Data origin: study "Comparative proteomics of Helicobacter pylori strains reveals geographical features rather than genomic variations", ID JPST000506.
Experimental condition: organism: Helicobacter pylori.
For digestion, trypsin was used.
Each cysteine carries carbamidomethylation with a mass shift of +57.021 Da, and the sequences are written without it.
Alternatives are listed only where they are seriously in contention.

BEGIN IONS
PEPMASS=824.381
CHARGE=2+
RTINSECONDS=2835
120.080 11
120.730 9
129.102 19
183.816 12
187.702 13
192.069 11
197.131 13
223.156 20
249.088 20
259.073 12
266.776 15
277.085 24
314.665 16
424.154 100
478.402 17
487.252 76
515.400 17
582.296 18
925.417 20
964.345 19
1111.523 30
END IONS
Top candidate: M[Oxidation]EFISVSSYTPNEK
Confidence: 90%
Mods: oxidation on M1 | Formula: C72H110N16O26S | Calculated monoisotopic mass: 1646.7498 Da | Bond coverage: 5 of 13 | Observed mass: 1646.747 Da | Residues the ladder does not order: M1-E2, S5-V6, S7-T10, P11-K14
Fragment assignments: 424.154: b3, 487.252: y4, 1111.523: y10, 277.085: b2, 925.417: y8, 249.088: a2, 129.102: y1-H2O, 259.073: b2-H2O, 120.080: F immonium